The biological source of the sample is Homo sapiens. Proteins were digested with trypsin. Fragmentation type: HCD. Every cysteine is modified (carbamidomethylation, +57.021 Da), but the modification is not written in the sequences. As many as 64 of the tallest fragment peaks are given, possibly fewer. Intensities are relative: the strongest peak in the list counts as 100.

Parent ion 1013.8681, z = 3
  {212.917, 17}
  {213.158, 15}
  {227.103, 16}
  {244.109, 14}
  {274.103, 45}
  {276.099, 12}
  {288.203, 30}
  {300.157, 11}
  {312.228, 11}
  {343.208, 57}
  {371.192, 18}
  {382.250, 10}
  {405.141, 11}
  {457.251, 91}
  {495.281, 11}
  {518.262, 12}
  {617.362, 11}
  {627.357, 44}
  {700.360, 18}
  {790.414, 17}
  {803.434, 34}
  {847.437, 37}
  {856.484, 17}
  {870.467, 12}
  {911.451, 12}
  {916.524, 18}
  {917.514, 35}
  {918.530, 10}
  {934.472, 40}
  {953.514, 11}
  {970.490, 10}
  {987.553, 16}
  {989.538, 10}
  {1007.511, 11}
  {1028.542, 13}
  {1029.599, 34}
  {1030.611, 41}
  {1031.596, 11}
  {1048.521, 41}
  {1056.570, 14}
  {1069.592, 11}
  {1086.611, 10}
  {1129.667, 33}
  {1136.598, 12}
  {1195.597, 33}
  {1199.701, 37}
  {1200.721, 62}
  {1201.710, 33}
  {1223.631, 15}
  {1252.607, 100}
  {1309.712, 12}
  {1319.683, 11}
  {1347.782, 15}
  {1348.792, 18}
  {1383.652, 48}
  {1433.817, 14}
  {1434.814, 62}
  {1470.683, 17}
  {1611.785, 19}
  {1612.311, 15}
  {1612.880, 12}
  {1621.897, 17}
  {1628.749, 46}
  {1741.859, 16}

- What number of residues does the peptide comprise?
  30 residues.

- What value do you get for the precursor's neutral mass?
  Applying (m/z − 1.00728) × 3 yields 3038.582 Da.

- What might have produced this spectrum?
    GLEAFTVGLVVLVIGTSMGFNSGYAVNPAR (confidence 99%)

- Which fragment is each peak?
  y3: 343.21
y4: 457.25
y6: 627.36
y7: 790.41
y8: 847.44
y9: 934.47
y10: 1048.52
y11: 1195.60
y12: 1252.61
y13: 1383.65
y14: 1470.68
y16: 1628.75
y17: 1741.86
b3: 300.16
b4: 371.19
b5: 518.26
b10: 987.55
b11: 1086.61
b12: 1199.70
b7-H2O: 700.36
b9-H2O: 870.47
int LV: 213.16
int SMG: 276.10
int LVV: 312.23

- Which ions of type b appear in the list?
  b3, b4, b5, b10, b11 and b12.